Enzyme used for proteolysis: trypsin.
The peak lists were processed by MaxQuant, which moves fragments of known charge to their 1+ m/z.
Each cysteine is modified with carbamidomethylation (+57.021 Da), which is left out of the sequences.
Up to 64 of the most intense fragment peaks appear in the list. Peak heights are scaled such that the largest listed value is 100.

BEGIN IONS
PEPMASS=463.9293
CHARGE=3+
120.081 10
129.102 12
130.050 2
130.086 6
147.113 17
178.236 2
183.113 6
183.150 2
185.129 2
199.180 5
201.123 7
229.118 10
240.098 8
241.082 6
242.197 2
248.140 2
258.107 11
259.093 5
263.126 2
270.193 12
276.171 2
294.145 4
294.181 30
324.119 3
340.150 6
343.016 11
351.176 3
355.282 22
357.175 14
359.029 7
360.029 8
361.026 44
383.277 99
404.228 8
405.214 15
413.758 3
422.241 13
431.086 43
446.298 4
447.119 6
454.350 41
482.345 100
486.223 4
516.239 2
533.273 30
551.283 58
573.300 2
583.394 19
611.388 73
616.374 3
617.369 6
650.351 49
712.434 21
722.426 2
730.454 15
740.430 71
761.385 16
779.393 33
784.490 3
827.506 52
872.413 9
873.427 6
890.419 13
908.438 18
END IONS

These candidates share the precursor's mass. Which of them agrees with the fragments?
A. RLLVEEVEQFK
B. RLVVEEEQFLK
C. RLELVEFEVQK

A, namely RLLVEEVEQFK.

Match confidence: near certain
Fragment annotation:
ion	m/z
y1+	147.11
y2+	294.18
y3+	422.24
y4+	551.28
y5+	650.35
y6+	779.39
y7+	908.44
b2+	270.19
b3+	383.28
b4+	482.35
b5+	611.39
b6+	740.43
y1-H2O+	129.10
y1-NH3+	130.09
y2-H2O+	276.17
y3-H2O+	404.23
y3-NH3+	405.21
y4-H2O+	533.27
y6-H2O+	761.39
y7-H2O+	890.42
b6-H2O+	722.43
a2+	242.20
a3+	355.28
a4+	454.35
a5+	583.39
a6+	712.43
int. VE-CO	201.12
int. VE	229.12
int. EQ-H2O	240.10
int. EE-H2O	241.08
int. EQ	258.11
int. EE	259.09
int. VEQ	357.18
int. EVEQ	486.22
imm(F)	120.08